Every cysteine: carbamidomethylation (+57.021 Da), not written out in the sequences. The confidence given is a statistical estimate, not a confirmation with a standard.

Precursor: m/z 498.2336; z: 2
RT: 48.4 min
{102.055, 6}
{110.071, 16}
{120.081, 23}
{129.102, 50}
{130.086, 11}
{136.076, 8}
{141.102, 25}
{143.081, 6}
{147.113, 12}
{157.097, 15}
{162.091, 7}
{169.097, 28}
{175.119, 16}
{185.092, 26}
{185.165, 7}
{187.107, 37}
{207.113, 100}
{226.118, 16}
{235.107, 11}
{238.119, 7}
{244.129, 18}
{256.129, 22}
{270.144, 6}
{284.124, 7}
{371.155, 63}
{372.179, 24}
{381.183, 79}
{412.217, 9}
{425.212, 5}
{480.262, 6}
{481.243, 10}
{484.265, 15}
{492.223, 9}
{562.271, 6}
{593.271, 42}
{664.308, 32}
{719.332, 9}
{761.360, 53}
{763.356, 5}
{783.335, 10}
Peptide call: SFPATGCQK
Conf.: very high
PTMs: only the fixed ones
Formula: C42H66N12O14S
Calculated monoisotopic mass: 994.4542 Da
Mass error: -1.6 ppm
Matched intensity: 59%
Bonds covered: 5 of 8
Protein match: Small ribosomal subunit protein eS6 (RPS6, P62753)
Position in protein: 6-14
Organism: Homo sapiens
Neutral mass: 994.453 Da
Residues whose order the peaks leave open: S1-F2, G6-Q8
Peak annotations: 147.113 = y1 | 492.223 = y4 | 593.271 = y5 | 664.308 = y6 | 761.360 = y7 | 381.183 = y7++ | 235.107 = b2 | 129.102 = y1-H2O | 130.086 = y1-NH3 | 372.179 = y7-H2O++ | 207.113 = a2 | 141.102 = int(PA-CO) | 169.097 = int(PA) | 270.144 = int(PAT) | 120.081 = imm F

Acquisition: The sample was taken from Homo sapiens. Recorded for this sample: strain: primary erythroid progenitor (CFU-E) cells; material: whole cell lysate; clinical group: healthy donor; treatment: unstimulated, growth factor deprived; method: label-free LC-MS/MS, Q Exactive. Acquired with HCD fragmentation.